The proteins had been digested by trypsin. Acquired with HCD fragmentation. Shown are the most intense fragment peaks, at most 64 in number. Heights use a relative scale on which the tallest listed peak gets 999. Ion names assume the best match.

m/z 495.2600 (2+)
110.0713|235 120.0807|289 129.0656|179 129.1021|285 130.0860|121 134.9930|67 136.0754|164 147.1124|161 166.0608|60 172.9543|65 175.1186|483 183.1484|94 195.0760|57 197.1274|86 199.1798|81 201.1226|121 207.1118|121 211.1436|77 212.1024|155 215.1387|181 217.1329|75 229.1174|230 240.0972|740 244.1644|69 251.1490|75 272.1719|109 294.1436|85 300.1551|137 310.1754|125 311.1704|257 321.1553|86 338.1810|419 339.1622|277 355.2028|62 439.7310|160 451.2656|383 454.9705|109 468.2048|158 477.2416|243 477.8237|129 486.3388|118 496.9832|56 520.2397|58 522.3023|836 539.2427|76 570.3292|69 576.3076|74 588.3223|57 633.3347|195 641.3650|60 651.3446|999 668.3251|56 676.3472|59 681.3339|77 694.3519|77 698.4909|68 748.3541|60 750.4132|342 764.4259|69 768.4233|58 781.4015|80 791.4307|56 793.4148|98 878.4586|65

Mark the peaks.
y5 (651.34), y4 (522.30), b2 (240.10), y1 (175.12), y2 (338.18), y3 (451.27), y6 (750.41), b3 (339.16), a3 (311.17), internal VE (229.12), y5-18 (633.33), imm Y (136.08), b4 (468.20), a2 (212.10), internal VEA (300.16), internal VE-28 (201.12), b3-18 (321.16), b5 (539.24)

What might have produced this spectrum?
1. [Gln->pyro-Glu]-QQVEALYR - 90%

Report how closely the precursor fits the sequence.
The mass error is +7.7 ppm, as the calculated m/z is 495.2562.

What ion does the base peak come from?
The signal at m/z 651.3446 corresponds to y5, namely the last 5 residues (EALYR), charge 1+.

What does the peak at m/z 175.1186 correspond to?
The peak at m/z 175.1186 belongs to y1, i.e. the last residue (R), charge 1+.